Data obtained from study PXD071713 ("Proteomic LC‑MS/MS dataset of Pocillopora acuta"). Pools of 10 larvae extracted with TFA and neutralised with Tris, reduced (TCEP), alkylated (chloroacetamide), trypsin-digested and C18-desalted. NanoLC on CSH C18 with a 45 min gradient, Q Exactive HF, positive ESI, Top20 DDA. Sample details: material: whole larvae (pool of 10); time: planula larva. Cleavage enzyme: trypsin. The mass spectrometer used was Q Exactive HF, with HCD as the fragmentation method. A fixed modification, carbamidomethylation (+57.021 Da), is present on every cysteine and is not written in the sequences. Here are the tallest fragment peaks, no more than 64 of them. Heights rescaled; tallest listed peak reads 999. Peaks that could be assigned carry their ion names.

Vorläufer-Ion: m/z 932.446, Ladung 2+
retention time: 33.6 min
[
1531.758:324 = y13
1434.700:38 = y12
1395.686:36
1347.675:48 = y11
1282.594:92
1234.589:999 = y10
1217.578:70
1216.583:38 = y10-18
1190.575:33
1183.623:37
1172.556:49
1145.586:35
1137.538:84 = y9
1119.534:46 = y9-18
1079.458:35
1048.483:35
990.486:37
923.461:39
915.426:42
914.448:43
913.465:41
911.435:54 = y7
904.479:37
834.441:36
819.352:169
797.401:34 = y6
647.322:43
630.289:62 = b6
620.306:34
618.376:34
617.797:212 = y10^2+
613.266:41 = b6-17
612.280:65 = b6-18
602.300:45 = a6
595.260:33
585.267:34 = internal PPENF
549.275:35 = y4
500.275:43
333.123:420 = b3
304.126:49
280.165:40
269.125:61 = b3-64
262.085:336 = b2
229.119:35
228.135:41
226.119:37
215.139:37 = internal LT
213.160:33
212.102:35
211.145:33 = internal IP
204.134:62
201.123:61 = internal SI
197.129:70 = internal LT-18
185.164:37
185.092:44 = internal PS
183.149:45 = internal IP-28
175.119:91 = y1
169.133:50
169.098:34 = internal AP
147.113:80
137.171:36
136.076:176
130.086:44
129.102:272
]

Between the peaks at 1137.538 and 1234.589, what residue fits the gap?
The match is proline (P): gap 97.051, residue mass 97.053.

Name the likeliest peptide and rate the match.
1) M(ox)NAPSIPPENFTCLTR - 90%

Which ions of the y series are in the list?
y1, y4, y6, y7, y9, y10, y11, y12 and y13.

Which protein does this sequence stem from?
Malate dehydrogenase (pdam_00002817, A0A3M6U9A5, Pocillopora damicornis), residues 191 to 206 (not unique: other genes encoding it, 1).